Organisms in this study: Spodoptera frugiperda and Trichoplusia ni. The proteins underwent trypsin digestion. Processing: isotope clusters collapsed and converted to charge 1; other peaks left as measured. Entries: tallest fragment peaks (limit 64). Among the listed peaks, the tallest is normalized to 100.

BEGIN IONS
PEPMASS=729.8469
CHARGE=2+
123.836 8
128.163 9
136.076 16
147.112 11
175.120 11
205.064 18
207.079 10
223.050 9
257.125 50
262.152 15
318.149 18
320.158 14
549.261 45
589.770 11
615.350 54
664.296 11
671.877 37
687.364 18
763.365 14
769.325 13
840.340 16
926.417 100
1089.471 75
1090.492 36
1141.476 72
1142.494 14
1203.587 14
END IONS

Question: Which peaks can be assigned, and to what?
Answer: y1 at 175.12 | y5 at 549.26 | y6 at 664.30 | y7 at 763.37 | y8 at 926.42 | y9 at 1089.47 | b3 at 257.13 | imm. Y at 136.08

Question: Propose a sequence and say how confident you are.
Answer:
  GAQLYYVDSEGTR	very strong

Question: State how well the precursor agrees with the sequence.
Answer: Error +0.4 ppm vs. calculated m/z 729.8466.

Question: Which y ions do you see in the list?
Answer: y1, y5, y6, y7, y8 and y9.

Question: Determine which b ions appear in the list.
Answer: b3.